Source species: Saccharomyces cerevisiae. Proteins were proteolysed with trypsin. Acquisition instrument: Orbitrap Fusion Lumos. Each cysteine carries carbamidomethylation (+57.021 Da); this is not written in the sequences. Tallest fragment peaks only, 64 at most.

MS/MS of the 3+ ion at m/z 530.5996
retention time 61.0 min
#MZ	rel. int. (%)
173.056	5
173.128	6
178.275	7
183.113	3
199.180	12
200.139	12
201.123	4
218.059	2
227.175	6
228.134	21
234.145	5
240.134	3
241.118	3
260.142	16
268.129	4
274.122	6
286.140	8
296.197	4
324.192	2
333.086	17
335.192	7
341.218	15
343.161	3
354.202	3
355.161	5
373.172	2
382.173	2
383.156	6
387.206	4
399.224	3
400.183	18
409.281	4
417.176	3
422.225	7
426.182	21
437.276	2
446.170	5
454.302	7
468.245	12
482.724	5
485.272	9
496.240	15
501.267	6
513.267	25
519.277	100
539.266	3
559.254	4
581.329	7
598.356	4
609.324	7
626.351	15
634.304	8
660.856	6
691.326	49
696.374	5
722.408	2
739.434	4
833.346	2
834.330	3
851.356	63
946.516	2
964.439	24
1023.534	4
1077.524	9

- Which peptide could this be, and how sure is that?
  GDINILLCGDPSTSK, near certain, 99%

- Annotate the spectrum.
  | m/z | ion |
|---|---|
| 234.145 | y2+ |
| 335.192 | y3+ |
| 422.225 | y4+ |
| 519.277 | y5+ |
| 260.142 | y5++ |
| 634.304 | y6+ |
| 691.326 | y7+ |
| 851.356 | y8+ |
| 426.182 | y8++ |
| 964.439 | y9+ |
| 482.724 | y9++ |
| 1077.524 | y10+ |
| 539.266 | y10++ |
| 173.056 | b2+ |
| 286.140 | b3+ |
| 400.183 | b4+ |
| 513.267 | b5+ |
| 626.351 | b6+ |
| 739.434 | b7+ |
| 501.267 | y5-H2O+ |
| 833.346 | y8-H2O+ |
| 834.330 | y8-NH3+ |
| 417.176 | y8-H2O++ |
| 268.129 | b3-H2O+ |
| 382.173 | b4-H2O+ |
| 383.156 | b4-NH3+ |
| 496.240 | b5-NH3+ |
| 609.324 | b6-NH3+ |
| 722.408 | b7-NH3+ |
| 485.272 | a5+ |
| 598.356 | a6+ |
| 199.180 | IL-CO internal |
| 200.139 | IN-CO internal |
| 218.059 | CG internal |
| 227.175 | IL internal |
| 228.134 | IN internal |
| 274.122 | LC internal |
| 333.086 | CGD internal |
| 341.218 | INI internal |
| 343.161 | DIN internal |
| 373.172 | PSTS internal |
| 387.206 | LLC internal |
| 446.170 | LCGD internal |
| 454.302 | INIL internal |

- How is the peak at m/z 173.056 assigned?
  At m/z 173.056: b2+, corresponding to the first 2 residues (GD), charge 1+.